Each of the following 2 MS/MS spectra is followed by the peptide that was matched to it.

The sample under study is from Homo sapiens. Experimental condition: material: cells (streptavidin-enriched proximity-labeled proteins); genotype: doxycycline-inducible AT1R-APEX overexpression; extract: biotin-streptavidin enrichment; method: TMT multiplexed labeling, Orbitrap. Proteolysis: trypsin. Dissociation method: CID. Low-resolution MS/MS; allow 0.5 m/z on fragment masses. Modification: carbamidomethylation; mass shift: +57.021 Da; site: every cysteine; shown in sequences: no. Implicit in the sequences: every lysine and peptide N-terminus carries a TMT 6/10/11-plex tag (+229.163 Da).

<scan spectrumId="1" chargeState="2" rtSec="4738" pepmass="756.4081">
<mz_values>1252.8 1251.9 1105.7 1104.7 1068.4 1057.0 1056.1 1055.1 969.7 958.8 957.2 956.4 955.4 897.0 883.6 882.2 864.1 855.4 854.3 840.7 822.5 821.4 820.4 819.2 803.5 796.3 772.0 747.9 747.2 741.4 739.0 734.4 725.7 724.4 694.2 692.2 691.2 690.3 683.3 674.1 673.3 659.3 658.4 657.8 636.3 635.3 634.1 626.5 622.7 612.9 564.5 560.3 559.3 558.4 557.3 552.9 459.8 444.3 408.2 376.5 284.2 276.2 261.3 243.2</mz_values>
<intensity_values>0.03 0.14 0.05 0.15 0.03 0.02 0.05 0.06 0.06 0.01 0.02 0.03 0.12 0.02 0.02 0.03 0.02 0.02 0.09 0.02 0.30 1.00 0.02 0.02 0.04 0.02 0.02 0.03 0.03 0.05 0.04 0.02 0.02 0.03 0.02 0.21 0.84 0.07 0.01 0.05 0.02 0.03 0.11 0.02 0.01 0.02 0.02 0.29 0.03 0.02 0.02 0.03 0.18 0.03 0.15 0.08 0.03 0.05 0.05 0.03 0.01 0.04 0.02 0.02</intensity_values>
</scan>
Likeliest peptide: TIITYPWFQN (0.99)
Modifications: only the fixed ones; Monoisotopic mass: 1510.8023 Da; Bond coverage: 6 of 9
What each peak is: {"y3+": 408.2, "b2+": 444.3, "b3+": 557.3, "b3+ isotope": 558.4, "b4+": 658.4, "b4+ isotope": 659.3, "y5+": 691.2, "y5+ isotope": 692.2, "b5-H2O+": 803.5, "b5+": 821.4, "b5+ isotope": 822.5, "y6+": 854.3, "y6+ isotope": 855.4, "y7+": 955.4, "y7+ isotope": 956.4, "y8+": 1068.4, "b7+": 1104.7, "b7+ isotope": 1105.7, "b8+": 1251.9, "b8+ isotope": 1252.8}

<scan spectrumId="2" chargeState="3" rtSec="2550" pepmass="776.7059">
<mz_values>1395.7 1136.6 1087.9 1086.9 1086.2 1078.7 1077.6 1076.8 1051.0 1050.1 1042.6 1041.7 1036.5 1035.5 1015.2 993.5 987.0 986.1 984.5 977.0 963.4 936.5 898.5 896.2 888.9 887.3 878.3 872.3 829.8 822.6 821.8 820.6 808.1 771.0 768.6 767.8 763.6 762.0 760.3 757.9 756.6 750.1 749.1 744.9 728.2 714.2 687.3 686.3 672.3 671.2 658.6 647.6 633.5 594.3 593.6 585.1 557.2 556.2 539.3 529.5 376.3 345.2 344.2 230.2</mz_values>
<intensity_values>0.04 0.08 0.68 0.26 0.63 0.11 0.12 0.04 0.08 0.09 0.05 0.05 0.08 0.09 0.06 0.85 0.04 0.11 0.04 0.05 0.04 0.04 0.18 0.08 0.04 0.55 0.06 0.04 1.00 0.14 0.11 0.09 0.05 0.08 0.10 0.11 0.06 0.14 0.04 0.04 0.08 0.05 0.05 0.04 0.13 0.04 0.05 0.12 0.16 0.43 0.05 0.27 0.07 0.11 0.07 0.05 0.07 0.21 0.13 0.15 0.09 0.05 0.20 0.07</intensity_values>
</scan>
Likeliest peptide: NPDDITQEEYGEFYK and a sodium ion in place of a proton (+21.982 Da), position not fixed by the fragments (0.90)
Organism: Homo sapiens
What each peak is: {"b1+": 344.2, "y1+": 376.3, "y2+": 539.3, "b3+": 556.2, "b3+ isotope": 557.2, "b9++": 647.6, "b4+": 671.2, "b4+ isotope": 672.3, "y3+": 686.3, "y3+ isotope": 687.3, "y11-H2O++": 820.6, "b12++": 821.8, "y11++": 829.8, "y5+": 872.3, "y12++": 887.3, "b14++": 977.0, "y6+": 1035.5}